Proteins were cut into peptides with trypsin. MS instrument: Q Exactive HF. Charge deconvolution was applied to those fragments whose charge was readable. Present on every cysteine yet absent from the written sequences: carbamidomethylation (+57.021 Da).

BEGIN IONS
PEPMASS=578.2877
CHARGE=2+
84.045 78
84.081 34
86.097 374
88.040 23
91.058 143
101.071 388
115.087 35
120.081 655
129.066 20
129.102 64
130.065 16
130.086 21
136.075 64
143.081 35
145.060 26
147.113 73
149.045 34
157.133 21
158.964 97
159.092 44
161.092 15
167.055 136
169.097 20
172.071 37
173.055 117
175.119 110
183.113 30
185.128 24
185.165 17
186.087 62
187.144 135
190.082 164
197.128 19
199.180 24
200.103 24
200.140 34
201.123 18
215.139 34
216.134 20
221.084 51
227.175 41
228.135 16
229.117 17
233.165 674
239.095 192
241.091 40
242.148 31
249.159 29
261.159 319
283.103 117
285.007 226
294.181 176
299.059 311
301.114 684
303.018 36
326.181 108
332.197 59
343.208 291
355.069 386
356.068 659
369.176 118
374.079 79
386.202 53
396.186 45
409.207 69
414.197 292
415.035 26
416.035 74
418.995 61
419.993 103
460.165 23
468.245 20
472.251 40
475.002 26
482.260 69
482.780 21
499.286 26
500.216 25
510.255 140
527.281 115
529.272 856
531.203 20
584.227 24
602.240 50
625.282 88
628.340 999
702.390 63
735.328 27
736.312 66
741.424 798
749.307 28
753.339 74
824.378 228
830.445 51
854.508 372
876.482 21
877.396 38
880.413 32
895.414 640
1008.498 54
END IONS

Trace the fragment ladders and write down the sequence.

Precursor at m/z 578.2877 and 2+, hence neutral mass 1154.561 Da.

For the y series, read from the C-terminus and start from water plus a proton (19.018):
y1 147.113: +128.095 = K
y2 294.181: +147.068 = F
y3 409.207: +115.026 = D
y4 510.255: +101.048 = T
y5 625.282: +115.027 = D
y6 753.339: +128.057 = Q
y7 824.378: +71.039 = A
y8 895.414: +71.036 = A
y9 1008.498: +113.084 = L/I
The last y ion falls 147.07 short of MH+, which corresponds to F

b ions: N-terminus first, starting mass one proton (1.007):
b2 261.159: +260.152 = a gap consistent with F + L/I
b3 332.197: +71.038 = A

Sequence matched: FLAAQDTDFK (theoretical mass 1154.561 Da). Telling L from I takes more than these masses.

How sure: 0.99
Ion assignments: 84.045 Q-NH3 immonium, 84.081 K-NH3 immonium, 86.097 L/I immonium, 88.040 D immonium, 101.071 Q immonium, 120.081 F immonium, 129.102 y1-H2O, 130.086 y1-NH3, 147.113 y1, 233.165 a2, 261.159 b2, 294.181 y2, 332.197 b3, 409.207 y3, 460.165 int(QDTD), 510.255 y4, 625.282 y5, 735.328 y6-H2O, 736.312 y6-NH3, 753.339 y6, 824.378 y7, 877.396 y8-H2O, 895.414 y8, 1008.498 y9